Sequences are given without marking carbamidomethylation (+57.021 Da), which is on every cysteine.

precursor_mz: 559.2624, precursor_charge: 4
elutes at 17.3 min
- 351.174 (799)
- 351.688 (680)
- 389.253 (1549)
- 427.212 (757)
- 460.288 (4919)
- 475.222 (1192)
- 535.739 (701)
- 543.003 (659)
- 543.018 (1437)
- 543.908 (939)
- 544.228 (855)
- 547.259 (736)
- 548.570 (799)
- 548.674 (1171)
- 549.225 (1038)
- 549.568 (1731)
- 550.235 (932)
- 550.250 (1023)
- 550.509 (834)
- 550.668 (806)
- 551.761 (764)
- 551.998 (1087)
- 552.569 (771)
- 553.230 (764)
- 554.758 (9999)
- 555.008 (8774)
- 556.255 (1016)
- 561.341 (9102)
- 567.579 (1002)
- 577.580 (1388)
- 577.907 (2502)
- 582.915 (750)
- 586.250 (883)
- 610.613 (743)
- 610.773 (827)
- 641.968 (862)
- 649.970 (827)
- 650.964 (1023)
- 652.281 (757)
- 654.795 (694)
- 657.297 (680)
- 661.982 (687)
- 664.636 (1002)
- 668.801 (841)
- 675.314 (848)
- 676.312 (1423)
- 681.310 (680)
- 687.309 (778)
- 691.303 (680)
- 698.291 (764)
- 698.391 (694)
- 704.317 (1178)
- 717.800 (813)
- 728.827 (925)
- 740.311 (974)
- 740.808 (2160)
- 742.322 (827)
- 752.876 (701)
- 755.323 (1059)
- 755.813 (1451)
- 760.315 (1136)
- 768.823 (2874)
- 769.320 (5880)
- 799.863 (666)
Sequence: YSQGNVSAVGVTYDGHTALTR plus a potassium ion in place of a proton (+37.956 Da), site not determined
Confidence in the match: 30%
Close rivals: none close
Interpreted peaks:
- 351.174 (799) = none
- 351.688 (680) = none
- 389.253 (1549) = y3
- 427.212 (757) = none
- 460.288 (4919) = y4
- 475.222 (1192) = none
- 535.739 (701) = none
- 543.003 (659) = none
- 543.018 (1437) = none
- 543.908 (939) = none
- 544.228 (855) = none
- 547.259 (736) = none
- 548.570 (799) = none
- 548.674 (1171) = none
- 549.225 (1038) = none
- 549.568 (1731) = none
- 550.235 (932) = b5
- 550.250 (1023) = none
- 550.509 (834) = none
- 550.668 (806) = none
- 551.761 (764) = none
- 551.998 (1087) = none
- 552.569 (771) = none
- 553.230 (764) = none
- 554.758 (9999) = precursor-H2O++++
- 555.008 (8774) = precursor-NH3++++
- 556.255 (1016) = none
- 561.341 (9102) = y5
- 567.579 (1002) = none
- 577.580 (1388) = none
- 577.907 (2502) = none
- 582.915 (750) = none
- 586.250 (883) = none
- 610.613 (743) = none
- 610.773 (827) = none
- 641.968 (862) = none
- 649.970 (827) = none
- 650.964 (1023) = none
- 652.281 (757) = none
- 654.795 (694) = none
- 657.297 (680) = none
- 661.982 (687) = y19+++
- 664.636 (1002) = none
- 668.801 (841) = none
- 675.314 (848) = none
- 676.312 (1423) = none
- 681.310 (680) = none
- 687.309 (778) = none
- 691.303 (680) = none
- 698.291 (764) = none
- 698.391 (694) = y6
- 704.317 (1178) = none
- 717.800 (813) = none
- 728.827 (925) = none
- 740.311 (974) = none
- 740.808 (2160) = none
- 742.322 (827) = none
- 752.876 (701) = none
- 755.323 (1059) = none
- 755.813 (1451) = none
- 760.315 (1136) = none
- 768.823 (2874) = none
- 769.320 (5880) = none
- 799.863 (666) = none

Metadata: Protease used: trypsin. Tandem mass spectra were obtained on timsTOF Pro.